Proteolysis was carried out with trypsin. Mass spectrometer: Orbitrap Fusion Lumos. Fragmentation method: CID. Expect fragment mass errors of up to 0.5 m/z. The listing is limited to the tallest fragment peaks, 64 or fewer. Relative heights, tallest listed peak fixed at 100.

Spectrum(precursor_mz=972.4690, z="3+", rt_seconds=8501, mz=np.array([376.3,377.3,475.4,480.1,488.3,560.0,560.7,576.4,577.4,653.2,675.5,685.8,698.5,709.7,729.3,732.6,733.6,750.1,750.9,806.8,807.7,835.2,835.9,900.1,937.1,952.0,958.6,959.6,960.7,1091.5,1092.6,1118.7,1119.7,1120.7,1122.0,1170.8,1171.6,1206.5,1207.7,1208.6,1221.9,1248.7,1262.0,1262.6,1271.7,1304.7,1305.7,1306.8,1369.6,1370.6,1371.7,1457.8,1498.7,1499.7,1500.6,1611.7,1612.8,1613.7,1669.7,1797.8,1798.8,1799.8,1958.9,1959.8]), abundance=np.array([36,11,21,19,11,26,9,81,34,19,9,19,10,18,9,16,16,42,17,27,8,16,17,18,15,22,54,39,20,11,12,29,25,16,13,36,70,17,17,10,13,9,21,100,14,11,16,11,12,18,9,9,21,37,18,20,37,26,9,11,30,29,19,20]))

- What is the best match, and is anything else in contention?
  [TMT6plex]-EEPLDDYDYELGEC[Carbamidomethyl]PEGVTVK[TMT6plex], very high, 99%

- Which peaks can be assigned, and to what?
  376.3 y(1)
377.3 y(1) M+1
475.4 y(2)
480.1 y(7)²⁺
488.3 b(2)
560.0 y(8)²⁺
576.4 y(3)
577.4 y(3) M+1
653.2 y(10)²⁺
675.5 y(4)
698.5 b(4)
709.7 y(11)²⁺
732.6 y(5)
750.1 b(10)²⁺
806.8 b(11)²⁺
835.2 b(12)²⁺
958.6 y(7)
959.6 y(7) M+1
1091.5 b(7)
1092.6 b(16)²⁺
1118.7 y(8)
1119.7 y(8) M+1
1170.8 b(18)²⁺
1206.5 b(8)
1304.7 y(10)
1369.6 b(9)
1498.7 b(10)
1611.7 b(11)
1797.8 b(13)

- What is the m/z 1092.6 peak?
  m/z 1092.6 = b(16)²⁺; the first 16 residues (EEPLDDYDYELGECPE), charge 2+.

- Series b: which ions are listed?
  b2, b4, b7, b8, b9, b10, b11, b12, b13, b16 and b18.

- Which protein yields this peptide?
  MAX gene-associated protein (MGA, Q8IWI9), residues 383 to 403.

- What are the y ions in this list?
  y1, y2, y3, y4, y5, y7, y8, y10 and y11.